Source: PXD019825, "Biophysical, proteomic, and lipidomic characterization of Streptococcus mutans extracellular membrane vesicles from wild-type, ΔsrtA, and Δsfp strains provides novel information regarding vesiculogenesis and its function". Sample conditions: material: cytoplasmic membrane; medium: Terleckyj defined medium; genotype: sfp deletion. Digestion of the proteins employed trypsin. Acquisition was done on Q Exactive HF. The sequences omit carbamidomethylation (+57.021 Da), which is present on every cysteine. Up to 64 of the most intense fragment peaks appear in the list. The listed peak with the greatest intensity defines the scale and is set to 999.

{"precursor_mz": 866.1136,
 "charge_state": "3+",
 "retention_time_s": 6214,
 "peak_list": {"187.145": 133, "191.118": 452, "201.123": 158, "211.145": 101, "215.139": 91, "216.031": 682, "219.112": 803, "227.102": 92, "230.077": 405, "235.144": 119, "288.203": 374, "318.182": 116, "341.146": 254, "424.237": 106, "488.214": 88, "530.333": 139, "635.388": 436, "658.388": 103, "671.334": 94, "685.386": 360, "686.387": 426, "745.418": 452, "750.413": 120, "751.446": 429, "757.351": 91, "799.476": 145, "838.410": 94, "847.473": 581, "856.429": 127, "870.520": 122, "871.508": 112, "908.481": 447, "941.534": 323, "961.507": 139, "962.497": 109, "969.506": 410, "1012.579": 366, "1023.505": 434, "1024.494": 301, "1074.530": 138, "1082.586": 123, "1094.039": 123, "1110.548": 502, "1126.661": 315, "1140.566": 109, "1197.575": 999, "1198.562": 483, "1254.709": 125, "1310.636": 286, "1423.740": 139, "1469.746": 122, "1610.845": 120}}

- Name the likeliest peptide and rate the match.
  AFVPEWKESVLLSSDYSQIELR (very high, 99%)

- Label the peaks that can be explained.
  191.118: a(2); 219.112: b(2); 288.203: y(2); 318.182: b(3); 530.333: y(4); 658.388: y(5); 745.418: y(6); 757.351: PEWKES internal; 908.481: y(7); 1023.505: y(8); 1074.530: b(9); 1110.548: y(9); 1197.575: y(10); 1423.740: y(12); 1469.746: b(13)-NH3

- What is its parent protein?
  DNA polymerase I (polI, Q8DVZ5), residues 640 to 661.

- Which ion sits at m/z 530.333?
  The peak at m/z 530.333 comes from y(4), that is, the last 4 residues (IELR), charge 1+.